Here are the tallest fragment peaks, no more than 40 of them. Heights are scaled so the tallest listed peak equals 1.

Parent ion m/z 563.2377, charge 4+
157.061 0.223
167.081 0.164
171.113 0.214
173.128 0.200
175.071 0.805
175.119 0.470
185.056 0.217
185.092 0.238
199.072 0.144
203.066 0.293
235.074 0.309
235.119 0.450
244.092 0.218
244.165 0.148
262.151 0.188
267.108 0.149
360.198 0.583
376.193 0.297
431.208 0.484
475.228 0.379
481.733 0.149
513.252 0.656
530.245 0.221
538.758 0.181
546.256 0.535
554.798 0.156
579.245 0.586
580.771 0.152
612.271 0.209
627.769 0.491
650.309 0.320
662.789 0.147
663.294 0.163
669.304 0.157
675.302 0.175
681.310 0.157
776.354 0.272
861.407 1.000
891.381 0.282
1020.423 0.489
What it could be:
1. SSSMM[Oxidation]SPTTTM[Oxidation]NTPNHHNSR | 0.70
2. SSSM[Oxidation]MSPTTTM[Oxidation]NTPNHHNSR | 0.25
Protein's organism: Saccharomyces cerevisiae
Observed mass: 2248.922 Da
What each peak is under the best match: 157.06 is b2-H2O, 167.08 is int. SP-H2O, 175.07 is b2, 175.12 is y1, 185.09 is int. SP, 235.07 is int. M[Oxidation]S, 244.09 is b3-H2O, 262.15 is y2, 376.19 is y3, 431.21 is y7++, 481.73 is y8++, 513.25 is y4, 530.25 is y9-NH3++, 538.76 is y9++, 612.27 is y10++, 650.31 is y5, 662.79 is y11++, 663.29 is y11++ isotope, 861.41 is y7

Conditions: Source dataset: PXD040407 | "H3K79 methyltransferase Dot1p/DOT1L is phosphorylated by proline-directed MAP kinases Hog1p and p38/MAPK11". Species of origin: Saccharomyces cerevisiae. Protein digestion was performed with trypsin. The mass spectrometer was Q Exactive HF.